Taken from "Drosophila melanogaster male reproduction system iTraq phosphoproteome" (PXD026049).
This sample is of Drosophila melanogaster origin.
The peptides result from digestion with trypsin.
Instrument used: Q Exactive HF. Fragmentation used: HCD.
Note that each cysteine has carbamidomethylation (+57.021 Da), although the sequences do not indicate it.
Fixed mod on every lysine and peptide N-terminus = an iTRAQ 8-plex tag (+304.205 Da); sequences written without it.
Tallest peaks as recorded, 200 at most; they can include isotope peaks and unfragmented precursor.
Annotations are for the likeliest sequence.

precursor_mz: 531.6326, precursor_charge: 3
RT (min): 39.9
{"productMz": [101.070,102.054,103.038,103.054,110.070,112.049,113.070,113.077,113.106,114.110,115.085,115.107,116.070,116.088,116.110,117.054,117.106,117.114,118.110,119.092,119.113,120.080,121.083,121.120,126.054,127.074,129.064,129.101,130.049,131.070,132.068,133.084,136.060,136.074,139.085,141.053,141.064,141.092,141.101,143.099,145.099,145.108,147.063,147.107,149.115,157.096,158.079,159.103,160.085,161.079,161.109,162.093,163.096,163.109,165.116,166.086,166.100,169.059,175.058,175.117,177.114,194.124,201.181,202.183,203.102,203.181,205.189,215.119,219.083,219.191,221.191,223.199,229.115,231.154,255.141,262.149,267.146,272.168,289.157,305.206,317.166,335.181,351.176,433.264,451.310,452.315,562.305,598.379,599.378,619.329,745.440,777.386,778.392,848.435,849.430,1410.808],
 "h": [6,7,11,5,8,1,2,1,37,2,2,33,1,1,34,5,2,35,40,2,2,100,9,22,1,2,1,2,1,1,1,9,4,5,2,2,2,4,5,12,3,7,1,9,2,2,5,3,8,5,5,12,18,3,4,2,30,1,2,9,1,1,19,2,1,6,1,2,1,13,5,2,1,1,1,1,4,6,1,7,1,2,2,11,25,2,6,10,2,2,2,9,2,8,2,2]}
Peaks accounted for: imm. Q = 101.070, imm. E = 102.054, tag reporter = 113.106, tag reporter = 114.110, tag reporter = 115.107, tag reporter = 116.110, tag reporter = 117.106, tag reporter = 117.114, tag reporter = 118.110, tag reporter = 119.113, tag reporter = 121.120, cleaved tag = 305.206, b1 = 433.264, y1 = 451.310, y1 iso1 = 452.315, b2 = 562.305, y2 = 598.379, y2 iso1 = 599.378, b3 = 619.329, y3 = 745.440, b5 = 777.386, b5 iso1 = 778.392, b6 = 848.435
Ranked matches: {"QEGTGAFFK": 0.99}
PTMs: only the fixed ones | Chemical formula: C59[13C]14H113N17[15N]2O20 | Calculated monoisotopic mass: 1591.8820 Da | Explained intensity: 42% | Bond coverage: 7 of 8 | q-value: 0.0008 | Protein match: ADP,ATP carrier protein (sesB, Q26365) | Measured neutral mass: 1591.876 Da | Residues whose order the peaks leave open: T4-G5